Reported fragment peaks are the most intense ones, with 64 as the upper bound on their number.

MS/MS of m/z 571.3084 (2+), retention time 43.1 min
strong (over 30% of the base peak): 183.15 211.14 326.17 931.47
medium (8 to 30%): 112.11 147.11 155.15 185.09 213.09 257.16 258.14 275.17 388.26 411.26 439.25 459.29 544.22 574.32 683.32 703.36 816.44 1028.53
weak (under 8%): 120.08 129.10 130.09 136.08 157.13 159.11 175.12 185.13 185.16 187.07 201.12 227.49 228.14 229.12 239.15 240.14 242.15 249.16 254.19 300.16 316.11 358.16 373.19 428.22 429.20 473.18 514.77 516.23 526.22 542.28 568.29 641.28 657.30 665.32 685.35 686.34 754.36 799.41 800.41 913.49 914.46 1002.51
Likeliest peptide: LPDLYGNPPR
Confidence: 85%
Alternative assignments: another sequence or form (15%)
Precursor mass error: +8.3 ppm
Matched intensity: 54%
Bonds covered: 5 of 9
Observed mass: 1140.602 Da
Order taken from the database: Y5-P9
Peak assignments: 136.08: Imm-Y, 175.12: y1, 183.15: a2, 185.09: internal PD-CO, 201.12: internal DL-CO, 211.14: b2, 213.09: internal PD, 229.12: internal DL, 326.17: b3, 439.25: b4, 514.77: y9++, 686.34: y6-NH3, 703.36: y6, 799.41: y7-NH3, 816.44: y7, 914.46: y8-NH3, 931.47: y8, 1028.53: y9

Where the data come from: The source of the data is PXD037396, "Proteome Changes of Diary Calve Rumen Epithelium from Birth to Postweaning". Derived from Bos taurus. The sample: strain: Holstein; material: rumen epithelium. Proteolysis: trypsin. The instrument was Q Exactive HF, and the fragmentation method was HCD.